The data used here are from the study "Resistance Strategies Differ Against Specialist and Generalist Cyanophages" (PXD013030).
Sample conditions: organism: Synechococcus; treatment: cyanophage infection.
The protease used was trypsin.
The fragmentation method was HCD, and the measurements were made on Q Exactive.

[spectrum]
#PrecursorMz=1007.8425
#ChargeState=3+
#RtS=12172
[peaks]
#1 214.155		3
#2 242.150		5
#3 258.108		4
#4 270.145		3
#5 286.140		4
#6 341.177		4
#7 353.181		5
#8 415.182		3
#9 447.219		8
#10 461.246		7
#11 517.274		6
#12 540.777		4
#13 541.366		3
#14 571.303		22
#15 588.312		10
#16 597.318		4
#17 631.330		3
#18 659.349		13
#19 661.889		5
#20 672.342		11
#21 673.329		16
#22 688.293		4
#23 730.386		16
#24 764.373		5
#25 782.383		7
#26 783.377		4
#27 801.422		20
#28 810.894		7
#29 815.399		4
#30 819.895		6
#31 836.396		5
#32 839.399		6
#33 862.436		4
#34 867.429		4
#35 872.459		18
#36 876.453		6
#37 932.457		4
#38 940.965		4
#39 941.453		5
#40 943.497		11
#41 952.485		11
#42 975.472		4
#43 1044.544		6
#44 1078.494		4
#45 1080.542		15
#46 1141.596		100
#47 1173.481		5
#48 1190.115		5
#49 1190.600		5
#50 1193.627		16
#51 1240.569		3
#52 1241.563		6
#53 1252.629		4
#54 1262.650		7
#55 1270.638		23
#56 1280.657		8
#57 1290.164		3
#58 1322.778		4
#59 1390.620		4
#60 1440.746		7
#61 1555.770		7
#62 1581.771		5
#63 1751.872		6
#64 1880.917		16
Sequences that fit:
1. AASGHTGSLGLQLSWDGLEPTAAAAAAAEAAR	0.99
Formula: C129H205N39O45
Intensity explained: 75%
Fragment annotation:
- 214.16: internal LQ-CO
- 242.15: internal LQ
- 270.15: internal PTA
- 286.14: internal DGL
- 415.18: internal DGLE
- 517.27: y(5)
- 540.78: b(12) 2+
- 571.30: y(13) 2+
- 588.31: y(6)
- 597.32: b(13) 2+
- 659.35: y(7)
- 730.39: y(8)
- 764.37: b(9)-H2O
- 782.38: b(9)
- 801.42: y(9)
- 810.89: b(17)-H2O 2+
- 819.90: b(17) 2+
- 839.40: b(10)
- 867.43: b(18)-H2O 2+
- 872.46: y(10)
- 932.46: b(19)-NH3 2+
- 940.97: b(19) 2+
- 943.50: y(11)
- 952.49: b(11)
- 1044.54: y(12)
- 1080.54: b(12)
- 1141.60: y(13)
- 1193.63: b(13)
- 1252.63: y(14)-H2O
- 1262.65: b(14)-H2O
- 1270.64: y(14)
- 1280.66: b(14)
- 1440.75: y(16)
- 1555.77: y(17)
- 1581.77: b(16)
- 1751.87: b(18)
- 1880.92: b(19)